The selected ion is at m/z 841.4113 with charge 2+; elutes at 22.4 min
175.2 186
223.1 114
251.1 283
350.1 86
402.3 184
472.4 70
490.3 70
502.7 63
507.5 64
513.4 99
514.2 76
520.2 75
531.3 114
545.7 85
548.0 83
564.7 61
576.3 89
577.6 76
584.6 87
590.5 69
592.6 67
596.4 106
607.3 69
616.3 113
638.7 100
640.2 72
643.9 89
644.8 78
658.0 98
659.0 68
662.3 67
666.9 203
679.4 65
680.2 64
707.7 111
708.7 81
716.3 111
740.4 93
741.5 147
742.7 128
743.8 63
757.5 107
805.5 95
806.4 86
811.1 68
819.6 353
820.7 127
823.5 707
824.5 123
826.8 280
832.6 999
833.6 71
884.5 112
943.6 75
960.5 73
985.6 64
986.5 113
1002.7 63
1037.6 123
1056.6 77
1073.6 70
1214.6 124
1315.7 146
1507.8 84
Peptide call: SYVTGTATGSPEEARR
Confidence: near certain, 99%
Also possible: n/a
Mods: none
Theoretical neutral mass: 1680.8067 Da
Mass error: +0.8 ppm
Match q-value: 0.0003
Organism: Methylorubrum extorquens
Observed mass: 1680.808 Da
Order taken from the database: S1-Y2, G5-T6, T8-S10, P11-E12, A14-R15
Fragment assignments:
mz,ion
832.6,parent-H2O(2+)
251.1,b2
666.9,y13(2+)
175.2,y1
402.3,y3
1315.7,y13-NH3
1214.6,y12-NH3
531.3,y4
223.1,a2
616.3,y12(2+)
884.5,y8-NH3
716.3,y14(2+)
757.5,y6
513.4,y4-H2O
658.0,y13-H2O(2+)
740.4,y6-NH3
350.1,b3
1507.8,b15
1056.6,y10-NH3
1073.6,y10
490.3,b5-H2O
607.3,y12-H2O(2+)
662.3,b7-H2O
985.6,y9-NH3
1002.7,y9

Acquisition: The origin of the sample is Methylorubrum extorquens PA1. Experimental condition: strain: PA1; material: bacterial cells. Digestion was done with trypsin. The measurements used Orbitrap Fusion as the mass spectrometer and HCD for fragmentation. Fragment m/z values are accurate only to about 0.5.